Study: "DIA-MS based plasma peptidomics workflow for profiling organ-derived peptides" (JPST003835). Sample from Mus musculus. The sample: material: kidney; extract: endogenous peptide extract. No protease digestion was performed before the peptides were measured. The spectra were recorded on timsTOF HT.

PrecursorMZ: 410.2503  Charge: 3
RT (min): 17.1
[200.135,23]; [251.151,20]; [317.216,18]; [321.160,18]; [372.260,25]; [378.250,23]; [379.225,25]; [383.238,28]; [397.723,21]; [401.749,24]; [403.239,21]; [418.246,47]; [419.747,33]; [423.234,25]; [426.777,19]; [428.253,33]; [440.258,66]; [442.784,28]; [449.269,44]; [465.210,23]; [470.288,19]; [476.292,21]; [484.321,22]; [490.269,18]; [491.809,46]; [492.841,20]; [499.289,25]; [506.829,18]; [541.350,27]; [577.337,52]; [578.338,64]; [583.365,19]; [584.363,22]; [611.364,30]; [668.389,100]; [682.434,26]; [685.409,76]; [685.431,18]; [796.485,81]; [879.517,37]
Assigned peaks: 440.258 is b(8)-H2O++; 449.269 is b(8)++; 583.365 is a(5); 611.364 is b(5); 668.389 is b(6); 796.485 is b(7); 879.517 is b(8)-H2O
Top hit: NIRNIGKTLVT (high)
Calculated monoisotopic mass: 1227.7299 Da | Error: -0.7 ppm | Backbone bonds with an ion: 4 of 10 | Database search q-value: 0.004 | Neutral mass: 1227.729 Da